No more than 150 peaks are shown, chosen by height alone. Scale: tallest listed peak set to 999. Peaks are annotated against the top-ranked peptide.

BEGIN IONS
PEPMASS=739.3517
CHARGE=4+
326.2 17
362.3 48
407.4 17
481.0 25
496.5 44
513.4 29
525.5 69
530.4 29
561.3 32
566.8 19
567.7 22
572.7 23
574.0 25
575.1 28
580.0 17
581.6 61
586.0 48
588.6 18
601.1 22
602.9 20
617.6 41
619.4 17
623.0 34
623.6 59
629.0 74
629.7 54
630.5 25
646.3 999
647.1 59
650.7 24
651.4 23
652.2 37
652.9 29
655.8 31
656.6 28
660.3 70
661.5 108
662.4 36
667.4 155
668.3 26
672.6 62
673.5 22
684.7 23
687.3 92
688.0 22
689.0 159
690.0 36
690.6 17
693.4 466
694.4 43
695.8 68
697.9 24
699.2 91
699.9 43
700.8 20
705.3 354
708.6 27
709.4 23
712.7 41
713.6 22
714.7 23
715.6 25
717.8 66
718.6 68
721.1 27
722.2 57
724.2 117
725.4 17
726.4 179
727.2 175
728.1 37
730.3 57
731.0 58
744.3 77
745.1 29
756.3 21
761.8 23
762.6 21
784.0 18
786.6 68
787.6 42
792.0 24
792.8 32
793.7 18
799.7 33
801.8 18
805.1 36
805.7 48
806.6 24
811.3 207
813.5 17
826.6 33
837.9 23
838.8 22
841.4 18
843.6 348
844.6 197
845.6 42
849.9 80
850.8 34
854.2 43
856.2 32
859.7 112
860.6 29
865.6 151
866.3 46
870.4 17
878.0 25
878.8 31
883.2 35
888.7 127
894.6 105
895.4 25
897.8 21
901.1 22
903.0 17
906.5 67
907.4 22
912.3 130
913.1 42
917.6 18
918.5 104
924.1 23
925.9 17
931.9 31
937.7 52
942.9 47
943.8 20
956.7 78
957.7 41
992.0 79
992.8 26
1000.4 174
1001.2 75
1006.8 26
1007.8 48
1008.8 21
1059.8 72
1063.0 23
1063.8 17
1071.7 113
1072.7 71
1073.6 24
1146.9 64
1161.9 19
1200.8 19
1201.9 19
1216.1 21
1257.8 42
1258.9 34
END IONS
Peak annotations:
ion	m/z
y(4)	362.3
y(5) +Y	525.5
y(6) +F	672.6
y(7) +N	786.6
y(8) +G	843.6
y(9) +L	956.7
y(12) +GED	1257.8
b(14)++	687.3
b(20)++	1000.4
b(20)+++	667.4
b(25)+++	865.6
y(10) or y(21)++	1071.7
y(6) iso1	673.5
y(7) iso1	787.6
y(8) iso1	844.6
y(9) iso1	957.7
Best candidate: APHTAVHVFGGSPNNPNGEDLGNFYSAGK
Certainty: 0.99
Modified residues: none
Elemental formula: C130H188N38O42
Calculated monoisotopic mass: 2953.3743 Da
Error: +1.1 ppm
Explained intensity: 19%
Bonds covered: 8 of 28
Neutral mass: 2953.378 Da

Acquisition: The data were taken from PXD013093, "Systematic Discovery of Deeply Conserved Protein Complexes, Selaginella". Sampled organism(s): Selaginella moellendorffii. The sample: run type: fraction series; material: green tissue; extract: native protein extract, size exclusion chromatography; fraction: SEC fraction 26. The digest was prepared with trypsin. The instrument in this experiment was Orbitrap Fusion Lumos. Fragment masses are of low resolution, good to about 0.5 m/z.